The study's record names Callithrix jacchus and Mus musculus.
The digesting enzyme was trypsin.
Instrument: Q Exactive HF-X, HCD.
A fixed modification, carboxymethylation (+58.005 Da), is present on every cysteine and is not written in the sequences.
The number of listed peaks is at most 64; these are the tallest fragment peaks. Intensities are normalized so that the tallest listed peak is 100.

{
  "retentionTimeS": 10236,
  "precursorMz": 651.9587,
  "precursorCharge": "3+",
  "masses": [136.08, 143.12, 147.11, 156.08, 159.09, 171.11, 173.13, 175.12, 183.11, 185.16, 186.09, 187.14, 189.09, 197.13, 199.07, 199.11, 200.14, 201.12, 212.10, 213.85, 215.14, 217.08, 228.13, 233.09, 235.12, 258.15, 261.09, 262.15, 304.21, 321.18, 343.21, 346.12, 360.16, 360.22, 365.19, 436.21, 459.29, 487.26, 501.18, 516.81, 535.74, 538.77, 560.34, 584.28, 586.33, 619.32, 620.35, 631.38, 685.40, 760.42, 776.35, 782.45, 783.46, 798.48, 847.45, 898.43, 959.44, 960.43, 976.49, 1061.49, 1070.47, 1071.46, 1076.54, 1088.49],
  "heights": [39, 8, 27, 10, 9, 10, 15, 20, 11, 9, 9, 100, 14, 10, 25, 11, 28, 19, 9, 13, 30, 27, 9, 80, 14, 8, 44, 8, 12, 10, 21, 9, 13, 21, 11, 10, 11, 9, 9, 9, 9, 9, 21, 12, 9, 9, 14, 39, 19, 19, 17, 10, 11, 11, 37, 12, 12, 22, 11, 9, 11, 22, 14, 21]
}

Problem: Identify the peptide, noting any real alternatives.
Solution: CVVTDEEGSESEATVNVK
P(correct): 99%

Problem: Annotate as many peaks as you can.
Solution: y1 at 147.11, a2 at 233.09, b2 at 261.09, internal TDE at 346.12, b3 at 360.16, y3 at 360.22, y4 at 459.29, y5 at 560.34, y6 at 631.38, y7 at 760.42, y8 at 847.45, y9 at 976.49

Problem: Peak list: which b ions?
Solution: b2 and b3.

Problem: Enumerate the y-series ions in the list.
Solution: y1, y3, y4, y5, y6, y7, y8 and y9.